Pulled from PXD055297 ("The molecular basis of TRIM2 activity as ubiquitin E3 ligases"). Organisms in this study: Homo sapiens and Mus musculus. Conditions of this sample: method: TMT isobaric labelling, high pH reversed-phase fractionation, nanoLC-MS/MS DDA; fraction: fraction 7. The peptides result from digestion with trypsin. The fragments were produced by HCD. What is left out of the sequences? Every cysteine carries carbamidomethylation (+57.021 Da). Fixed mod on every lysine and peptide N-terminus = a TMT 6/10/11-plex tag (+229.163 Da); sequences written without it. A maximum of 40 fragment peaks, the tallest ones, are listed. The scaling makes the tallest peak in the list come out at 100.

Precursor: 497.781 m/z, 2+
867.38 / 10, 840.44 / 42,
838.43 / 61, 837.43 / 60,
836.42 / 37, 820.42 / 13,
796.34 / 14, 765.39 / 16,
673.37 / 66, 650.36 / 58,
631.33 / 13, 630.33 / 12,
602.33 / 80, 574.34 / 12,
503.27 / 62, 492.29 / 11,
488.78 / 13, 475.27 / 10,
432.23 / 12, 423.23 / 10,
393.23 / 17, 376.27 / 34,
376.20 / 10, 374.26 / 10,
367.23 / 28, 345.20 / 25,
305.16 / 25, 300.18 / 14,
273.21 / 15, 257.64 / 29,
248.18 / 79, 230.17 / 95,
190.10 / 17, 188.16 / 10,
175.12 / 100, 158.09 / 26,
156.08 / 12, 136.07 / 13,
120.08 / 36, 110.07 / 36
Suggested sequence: DSAVAFR
How sure: firm
Calculated monoisotopic mass: 993.5446 Da; Share of listed intensity explained: 52%; Backbone bonds with an ion: 6 of 6; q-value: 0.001; Protein: XK-related protein 7 (Xkr7, Q5GH64); Organism: Mus musculus; Measured neutral mass: 993.547 Da; Stretches of unproven order: none
Explained peaks: 175.12 y1 | 230.17 whole tag | 602.33 b4 | 673.37 b5 | 503.27 b3 | 650.36 y6 | 120.08 immonium F | 158.09 y1-NH3 | 305.16 y2-NH3 | 345.20 b1 | 488.78 precursor-H2O^2+ | 432.23 b2 | 574.34 a4 | 492.29 y4 | 475.27 a3 | 376.20 y3-NH3